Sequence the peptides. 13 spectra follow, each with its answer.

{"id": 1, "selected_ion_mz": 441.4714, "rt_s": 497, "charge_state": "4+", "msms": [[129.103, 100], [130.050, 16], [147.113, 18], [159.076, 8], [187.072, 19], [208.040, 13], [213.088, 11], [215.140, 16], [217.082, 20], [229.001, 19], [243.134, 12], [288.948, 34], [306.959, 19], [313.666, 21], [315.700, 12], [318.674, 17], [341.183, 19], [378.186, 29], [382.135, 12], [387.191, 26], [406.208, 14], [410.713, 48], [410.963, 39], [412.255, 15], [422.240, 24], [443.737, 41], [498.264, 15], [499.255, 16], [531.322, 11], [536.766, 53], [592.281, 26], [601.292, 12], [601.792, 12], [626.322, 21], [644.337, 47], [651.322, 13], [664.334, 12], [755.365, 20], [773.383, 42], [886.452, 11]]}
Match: ESADTLRLELDGGQMK
How sure: highly likely, 90%
Mass error: -0.1 ppm; Protein match: Neurexin-2 (NRXN2, Q9P2S2); Observed mass: 1761.856 Da
Explained peaks:
147.113 y1
406.208 y3
217.082 b2
773.383 b7
387.191 b7++
886.452 b8
443.737 b8++
129.103 y1-H2O
755.365 b7-H2O
378.186 b7-H2O++
499.255 b9-H2O++

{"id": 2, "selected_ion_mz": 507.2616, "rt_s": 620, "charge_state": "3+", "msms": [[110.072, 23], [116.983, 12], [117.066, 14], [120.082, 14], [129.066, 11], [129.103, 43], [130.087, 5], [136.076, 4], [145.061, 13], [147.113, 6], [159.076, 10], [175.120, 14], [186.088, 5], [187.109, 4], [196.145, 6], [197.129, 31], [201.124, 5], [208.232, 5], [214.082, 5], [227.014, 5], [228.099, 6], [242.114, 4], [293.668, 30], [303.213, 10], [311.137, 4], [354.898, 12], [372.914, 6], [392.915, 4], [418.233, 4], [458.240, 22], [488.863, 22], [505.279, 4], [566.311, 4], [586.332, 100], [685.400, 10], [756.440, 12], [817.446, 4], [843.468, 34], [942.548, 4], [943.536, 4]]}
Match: GSSSATSVSAVPADRK
How sure: almost certain, 99%
Mass error: -0.5 ppm; Protein match: Zinc finger protein 185 (ZNF185, O15231); Observed mass: 1518.763 Da
Explained peaks:
147.113 y1
303.213 y2
586.332 y5
293.668 y5++
685.400 y6
756.440 y7
843.468 y8
942.548 y9
145.061 b2
129.103 y1-H2O
130.087 y1-NH3
214.082 b3-H2O
117.066 a2
159.076 int SA
187.109 int SV
197.129 int VP

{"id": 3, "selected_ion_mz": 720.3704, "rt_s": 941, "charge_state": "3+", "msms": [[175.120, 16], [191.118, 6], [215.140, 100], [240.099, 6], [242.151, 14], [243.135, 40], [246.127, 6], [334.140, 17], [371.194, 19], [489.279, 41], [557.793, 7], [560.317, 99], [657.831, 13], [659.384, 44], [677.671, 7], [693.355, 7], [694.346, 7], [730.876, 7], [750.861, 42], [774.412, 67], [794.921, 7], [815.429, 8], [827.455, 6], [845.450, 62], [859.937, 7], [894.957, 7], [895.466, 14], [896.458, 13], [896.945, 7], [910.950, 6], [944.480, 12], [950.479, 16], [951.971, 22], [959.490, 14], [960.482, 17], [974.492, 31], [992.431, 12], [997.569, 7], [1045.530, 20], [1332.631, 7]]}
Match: LEQAEKKATDAEADVASLNR
How sure: almost certain, 99%
Mass error: +1.3 ppm; Protein match: Tropomyosin beta chain (TPM2, P07951); Observed mass: 2158.089 Da
Explained peaks:
175.120 y1
489.279 y4
560.317 y5
659.384 y6
774.412 y7
845.450 y8
974.492 y9
1045.530 y10
1332.631 y13
730.876 y14++
794.921 y15++
894.957 y17++
243.135 b2
371.194 b3
827.455 b7
557.793 b10++
657.831 b12++
693.355 b13++
750.861 b14++
950.479 y18-NH3++
215.140 a2
895.466 y17++ isotope

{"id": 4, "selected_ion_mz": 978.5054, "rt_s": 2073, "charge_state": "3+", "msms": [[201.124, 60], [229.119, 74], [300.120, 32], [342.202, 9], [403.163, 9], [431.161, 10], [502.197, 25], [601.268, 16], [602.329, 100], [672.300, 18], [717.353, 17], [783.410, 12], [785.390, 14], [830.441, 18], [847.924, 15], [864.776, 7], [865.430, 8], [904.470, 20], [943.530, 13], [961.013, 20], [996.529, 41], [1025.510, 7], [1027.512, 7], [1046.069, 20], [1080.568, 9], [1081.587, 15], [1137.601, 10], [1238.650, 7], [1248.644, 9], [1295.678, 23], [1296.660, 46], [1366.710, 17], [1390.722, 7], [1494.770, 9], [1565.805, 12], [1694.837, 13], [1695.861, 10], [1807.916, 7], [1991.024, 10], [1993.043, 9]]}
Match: DLLPSDMAVALLEAQAGTGHIIDPATSAR
How sure: almost certain, 99%
Mass error: -0.7 ppm; Protein match: Plectin (PLEC, Q15149); Observed mass: 2932.494 Da
Explained peaks:
602.329 y6
717.353 y7
830.441 y8
943.530 y9
1080.568 y10
1137.601 y11
1238.650 y12
1295.678 y13
1366.710 y14
1494.770 y15
1565.805 y16
783.410 y16++
1694.837 y17
847.924 y17++
1807.916 y18
904.470 y18++
961.013 y19++
996.529 y20++
1046.069 y21++
1081.587 y22++
1296.660 y26++
864.776 y26+++
229.119 b2
342.202 b3
1695.861 b17
1991.024 b20
201.124 a2
300.120 int PSD
431.161 int PSDM
502.197 int PSDMA
601.268 int PSDMAV

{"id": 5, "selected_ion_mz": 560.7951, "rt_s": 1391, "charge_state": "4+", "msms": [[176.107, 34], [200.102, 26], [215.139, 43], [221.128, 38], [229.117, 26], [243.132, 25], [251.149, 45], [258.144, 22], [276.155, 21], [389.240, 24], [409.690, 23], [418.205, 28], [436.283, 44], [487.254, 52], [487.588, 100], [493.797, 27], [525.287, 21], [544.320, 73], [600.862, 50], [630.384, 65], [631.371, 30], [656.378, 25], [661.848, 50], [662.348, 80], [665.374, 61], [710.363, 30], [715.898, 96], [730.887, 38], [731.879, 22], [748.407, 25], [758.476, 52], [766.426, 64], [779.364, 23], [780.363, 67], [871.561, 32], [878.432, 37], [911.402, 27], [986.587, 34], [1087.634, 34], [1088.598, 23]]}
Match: AQLHDTNMELTDLKLQLEK
How sure: almost certain, 99%
Mass error: -0.2 ppm; Protein match: Protein phosphatase 1 regulatory subunit 12A (PPP1R12A, O14974); Observed mass: 2239.151 Da
Explained peaks:
276.155 y2
389.240 y3
630.384 y5
758.476 y6
871.561 y7
436.283 y7++
986.587 y8
493.797 y8++
1087.634 y9
544.320 y9++
600.862 y10++
200.102 b2
780.363 b7
911.402 b8
258.144 y2-H2O
656.378 y11-H2O++
215.139 int LT
229.117 int DL
243.132 int EL
251.149 int LH

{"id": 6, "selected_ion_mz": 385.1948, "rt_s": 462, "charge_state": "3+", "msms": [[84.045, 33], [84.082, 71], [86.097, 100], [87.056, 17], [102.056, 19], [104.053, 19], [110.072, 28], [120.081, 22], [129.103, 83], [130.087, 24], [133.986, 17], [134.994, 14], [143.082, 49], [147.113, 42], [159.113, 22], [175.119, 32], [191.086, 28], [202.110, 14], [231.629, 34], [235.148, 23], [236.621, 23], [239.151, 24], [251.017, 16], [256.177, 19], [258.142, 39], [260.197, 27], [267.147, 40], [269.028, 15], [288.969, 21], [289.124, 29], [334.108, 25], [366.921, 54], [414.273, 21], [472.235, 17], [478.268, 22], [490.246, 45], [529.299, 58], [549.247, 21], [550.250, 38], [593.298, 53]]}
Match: VRM(ox)SADAM(ox)LK
How sure: almost certain, 99%
Mass error: -0.5 ppm; Protein match: Troponin I, fast skeletal muscle (TNNI2, P48788); Observed mass: 1152.563 Da
Explained peaks:
147.113 y1
260.197 y2
478.268 y4
593.298 y5
256.177 b2
202.110 b3++
490.246 b4
129.103 y1-H2O
130.087 y1-NH3
414.273 y4-CH4SO
529.299 y5-CH4SO
239.151 b2-NH3
472.235 b4-H2O
236.621 b4-H2O++
334.108 int DAM(ox)
84.082 imm. K-NH3
86.097 imm. L/I
104.053 imm. M

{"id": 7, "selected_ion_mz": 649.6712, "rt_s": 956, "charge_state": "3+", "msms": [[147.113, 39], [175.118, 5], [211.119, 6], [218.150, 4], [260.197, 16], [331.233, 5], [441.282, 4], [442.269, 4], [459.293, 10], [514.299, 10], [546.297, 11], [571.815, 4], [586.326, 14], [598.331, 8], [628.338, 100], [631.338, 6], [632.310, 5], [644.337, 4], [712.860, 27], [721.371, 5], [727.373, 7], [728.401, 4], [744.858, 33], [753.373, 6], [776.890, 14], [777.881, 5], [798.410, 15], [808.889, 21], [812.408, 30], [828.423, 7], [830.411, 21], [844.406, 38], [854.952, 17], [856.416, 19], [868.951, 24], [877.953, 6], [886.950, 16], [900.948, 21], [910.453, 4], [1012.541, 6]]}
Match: ARQLEEELRTM(ox)DQALK
How sure: highly likely, 90%
Mass error: +1.4 ppm; Observed mass: 1945.992 Da
Explained peaks:
147.113 y1
260.197 y2
331.233 y3
459.293 y4
546.297 y9++
598.331 b5
727.373 b6
856.416 b7
744.858 b12++
808.889 b13++
844.406 b14++
900.948 b15++
441.282 y4-H2O
442.269 y4-NH3
514.299 y9-CH4SO++
211.119 b2-NH3
828.423 a7
628.338 precursor-CH4SO+++

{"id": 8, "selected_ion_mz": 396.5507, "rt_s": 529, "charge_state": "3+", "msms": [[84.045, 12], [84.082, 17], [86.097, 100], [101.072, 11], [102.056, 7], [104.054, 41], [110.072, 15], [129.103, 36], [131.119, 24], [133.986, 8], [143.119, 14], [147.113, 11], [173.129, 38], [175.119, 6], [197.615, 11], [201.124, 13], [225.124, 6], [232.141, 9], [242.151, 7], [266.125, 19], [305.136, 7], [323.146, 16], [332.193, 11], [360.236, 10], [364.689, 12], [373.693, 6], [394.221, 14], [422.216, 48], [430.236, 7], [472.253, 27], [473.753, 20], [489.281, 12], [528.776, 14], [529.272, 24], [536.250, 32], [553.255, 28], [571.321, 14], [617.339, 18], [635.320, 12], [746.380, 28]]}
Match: LQSLEQEKGR
How sure: almost certain, 99%
Mass error: -0.3 ppm; Protein match: Neurabin-2 (PPP1R9B, Q96SB3); Observed mass: 1186.630 Da
Explained peaks:
175.119 y1
232.141 y2
360.236 y3
489.281 y4
617.339 y5
746.380 y6
373.693 y6++
430.236 y7++
473.753 y8++
242.151 b2
472.253 y4-NH3
364.689 y6-H2O++
528.776 y9-H2O++
529.272 y9-NH3++
225.124 b2-NH3
173.129 int SL-CO
201.124 int SL
84.045 imm. E-H2O
84.082 imm. K-NH3
86.097 imm. L/I
101.072 imm. Q
102.056 imm. E

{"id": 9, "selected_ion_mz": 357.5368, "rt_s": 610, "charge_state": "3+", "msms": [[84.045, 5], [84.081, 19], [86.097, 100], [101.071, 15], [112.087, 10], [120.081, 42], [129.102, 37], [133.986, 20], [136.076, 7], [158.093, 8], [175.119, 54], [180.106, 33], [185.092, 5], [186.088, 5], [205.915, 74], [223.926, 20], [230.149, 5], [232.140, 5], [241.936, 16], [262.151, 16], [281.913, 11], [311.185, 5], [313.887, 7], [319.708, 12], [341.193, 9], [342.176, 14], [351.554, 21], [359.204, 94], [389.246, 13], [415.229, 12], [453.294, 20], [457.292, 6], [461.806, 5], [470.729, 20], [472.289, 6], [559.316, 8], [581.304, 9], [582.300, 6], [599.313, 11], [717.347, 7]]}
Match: TKNAPSLPSR
How sure: almost certain, 98%
Mass error: +0.5 ppm; Protein match: PALM2-AKAP2 fusion protein (PALM2AKAP2, Q9Y2D5); Observed mass: 1069.589 Da
Explained peaks:
175.119 y1
262.151 y2
359.204 y3
180.106 y3++
472.289 y4
559.316 y5
230.149 b2
415.229 b4
599.313 b6
158.093 y1-NH3
341.193 y3-H2O
342.176 y3-NH3
581.304 b6-H2O
185.092 int PS
186.088 int NA
84.081 imm. K-NH3
86.097 imm. L/I
112.087 imm. R-NH3

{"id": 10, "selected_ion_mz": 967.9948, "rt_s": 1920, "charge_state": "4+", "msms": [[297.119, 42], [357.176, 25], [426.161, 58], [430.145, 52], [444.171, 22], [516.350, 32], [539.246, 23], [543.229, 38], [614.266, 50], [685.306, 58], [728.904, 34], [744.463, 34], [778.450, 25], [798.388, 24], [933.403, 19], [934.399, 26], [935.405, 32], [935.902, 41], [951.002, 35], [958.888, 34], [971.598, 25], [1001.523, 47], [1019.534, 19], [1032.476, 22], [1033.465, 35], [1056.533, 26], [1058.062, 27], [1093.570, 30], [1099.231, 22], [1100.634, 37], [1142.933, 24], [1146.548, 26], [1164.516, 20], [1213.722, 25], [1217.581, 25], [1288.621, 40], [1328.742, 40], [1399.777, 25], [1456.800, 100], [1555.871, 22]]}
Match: EANELQQWINEKEAALTSEEVGADLEQVEVLQKK
How sure: highly likely, 90%
Mass error: +3.2 ppm; Protein match: Spectrin alpha chain, non-erythrocytic 1 (SPTAN1, Q13813); Observed mass: 3867.950 Da
Explained peaks:
516.350 y4
744.463 y6
971.598 y8
1100.634 y9
1213.722 y10
1328.742 y11
1399.777 y12
1456.800 y13
728.904 y13++
1555.871 y14
778.450 y14++
951.002 y17++
1001.523 y18++
1058.062 y19++
1093.570 y20++
1019.534 y27+++
444.171 b4
685.306 b6
297.119 b3-H2O
426.161 b4-H2O
539.246 b5-H2O
357.176 int NEL

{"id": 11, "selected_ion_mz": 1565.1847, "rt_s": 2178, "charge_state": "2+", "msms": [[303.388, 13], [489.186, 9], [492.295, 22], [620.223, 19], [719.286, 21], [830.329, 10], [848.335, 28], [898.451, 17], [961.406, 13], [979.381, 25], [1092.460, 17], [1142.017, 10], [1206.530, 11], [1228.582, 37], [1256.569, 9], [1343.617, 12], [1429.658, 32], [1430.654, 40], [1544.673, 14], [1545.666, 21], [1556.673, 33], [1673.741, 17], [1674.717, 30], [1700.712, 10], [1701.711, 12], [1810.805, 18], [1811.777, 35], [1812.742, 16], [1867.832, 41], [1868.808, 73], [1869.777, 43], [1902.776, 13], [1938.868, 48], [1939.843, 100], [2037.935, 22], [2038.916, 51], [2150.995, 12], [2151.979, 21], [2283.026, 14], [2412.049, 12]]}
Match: MTEEEVEMLVAGHEDSNGC(cam)INYEAFVR
How sure: almost certain, 99%
Mass error: +0.7 ppm; Protein match: Myosin light polypeptide 6 (MYL6, P60660); Observed mass: 3128.355 Da
Explained peaks:
492.295 y4
898.451 y7
1228.582 y10
1429.658 y12
1544.673 y13
1673.741 y14
1810.805 y15
1867.832 y16
1938.868 y17
2037.935 y18
2150.995 y19
620.223 b5
719.286 b6
848.335 b7
979.381 b8
1092.460 b9
1700.712 b15
961.406 y17-NH3++
830.329 b7-H2O
1556.673 precursor-NH3++
489.186 int TEEE
1430.654 y12 isotope
1545.666 y13 isotope
1701.711 b15 isotope

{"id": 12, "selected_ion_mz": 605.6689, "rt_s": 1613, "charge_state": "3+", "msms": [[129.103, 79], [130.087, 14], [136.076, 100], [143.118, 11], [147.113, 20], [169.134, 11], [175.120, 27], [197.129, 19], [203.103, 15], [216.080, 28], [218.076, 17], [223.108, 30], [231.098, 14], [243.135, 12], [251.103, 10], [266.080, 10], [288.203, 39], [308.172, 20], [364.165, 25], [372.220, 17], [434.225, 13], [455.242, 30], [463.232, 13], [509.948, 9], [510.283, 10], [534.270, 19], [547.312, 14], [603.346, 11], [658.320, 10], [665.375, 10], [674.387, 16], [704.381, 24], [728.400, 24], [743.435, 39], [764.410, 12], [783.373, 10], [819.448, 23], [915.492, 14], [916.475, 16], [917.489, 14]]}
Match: KAAELEEELKALSDLR
How sure: highly likely, 90%
Mass error: +3.5 ppm; Protein match: Protein phosphatase 1 regulatory subunit 12C (PPP1R12C, Q9BZL4); Observed mass: 1813.985 Da
Explained peaks:
175.120 y1
288.203 y2
603.346 y5
674.387 y6
764.410 b14++

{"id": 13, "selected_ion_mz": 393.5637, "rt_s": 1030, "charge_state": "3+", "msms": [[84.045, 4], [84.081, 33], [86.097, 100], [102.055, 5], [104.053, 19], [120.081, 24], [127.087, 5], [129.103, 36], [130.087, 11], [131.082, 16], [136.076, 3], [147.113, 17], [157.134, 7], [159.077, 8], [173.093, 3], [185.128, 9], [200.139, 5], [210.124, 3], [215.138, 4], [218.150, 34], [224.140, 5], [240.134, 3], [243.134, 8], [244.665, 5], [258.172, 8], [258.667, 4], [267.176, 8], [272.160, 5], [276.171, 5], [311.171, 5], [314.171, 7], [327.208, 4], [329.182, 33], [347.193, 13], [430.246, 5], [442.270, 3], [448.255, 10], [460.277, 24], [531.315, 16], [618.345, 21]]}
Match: FKATISALEAK
How sure: almost certain, 99%
Mass error: -1.2 ppm; Protein match: Myosin-10 (MYH10, P35580); Observed mass: 1177.669 Da
Explained peaks:
147.113 y1
218.150 y2
347.193 y3
460.277 y4
531.315 y5
618.345 y6
276.171 b2
448.255 b4
129.103 y1-H2O
130.087 y1-NH3
200.139 y2-H2O
329.182 y3-H2O
442.270 y4-H2O
430.246 b4-H2O
131.082 int SA-CO
157.134 int AL-CO
159.077 int SA
173.093 int AT
185.128 int AL
215.138 int TI
243.134 int LE
272.160 int ISA
314.171 int ALE
84.045 imm. E-H2O
84.081 imm. K-NH3
86.097 imm. L/I
102.055 imm. E
120.081 imm. F

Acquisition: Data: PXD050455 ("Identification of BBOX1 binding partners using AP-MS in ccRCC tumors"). organism=Homo sapiens. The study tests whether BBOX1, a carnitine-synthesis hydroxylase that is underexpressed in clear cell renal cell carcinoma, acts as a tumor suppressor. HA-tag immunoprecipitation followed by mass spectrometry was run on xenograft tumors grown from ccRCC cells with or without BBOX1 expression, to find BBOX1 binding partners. Experimental condition: material: cell-derived xenograft tumor; extract: HA-agarose immunoprecipitate, tryptic digest. The proteins were cleaved with trypsin. Instrument used: Q Exactive HF. Fragmentation used: HCD.